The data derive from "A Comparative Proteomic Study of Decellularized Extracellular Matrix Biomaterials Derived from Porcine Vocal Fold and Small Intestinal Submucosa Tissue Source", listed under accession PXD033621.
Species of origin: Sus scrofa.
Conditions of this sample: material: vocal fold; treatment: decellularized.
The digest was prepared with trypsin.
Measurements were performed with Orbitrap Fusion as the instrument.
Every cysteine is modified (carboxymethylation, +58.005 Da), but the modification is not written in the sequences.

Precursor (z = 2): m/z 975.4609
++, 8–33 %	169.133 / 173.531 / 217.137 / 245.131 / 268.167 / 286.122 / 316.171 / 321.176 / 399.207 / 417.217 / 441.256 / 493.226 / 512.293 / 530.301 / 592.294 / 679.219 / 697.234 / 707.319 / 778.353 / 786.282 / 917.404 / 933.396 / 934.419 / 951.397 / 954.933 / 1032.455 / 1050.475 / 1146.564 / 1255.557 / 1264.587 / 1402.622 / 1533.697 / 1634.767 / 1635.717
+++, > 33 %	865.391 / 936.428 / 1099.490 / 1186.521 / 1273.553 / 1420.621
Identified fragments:
321.176 → y3 +SSK
493.226 → y5 +GD
592.294 → y6 +V
707.319 → y7 +D
778.353 → y8 +A
865.391 → y9 +S
936.428 → y10 +A
1099.490 → y11 +Y
1186.521 → y12 +S
1273.553 → y13 +S
1420.621 → y14 +F
1533.697 → y15 +L
1634.767 → y16 +T
245.131 → b2 +LM
316.171 → b3 +A
417.217 → b4 +T
530.301 → b5 +L
1255.557 → y13-H2O
1402.622 → y14-H2O
399.207 → b4-H2O
512.293 → b5-H2O
217.137 → a2
Peptide call: LMATLFSSYASADVGDSSK (99%)
Elemental formula: C84H132N20O31S
Theoretical neutral mass: 1948.9088 Da
Backbone bonds with an ion: 14 of 18
Order not shown by the fragments: L1-M2, G15-D16, S17-K19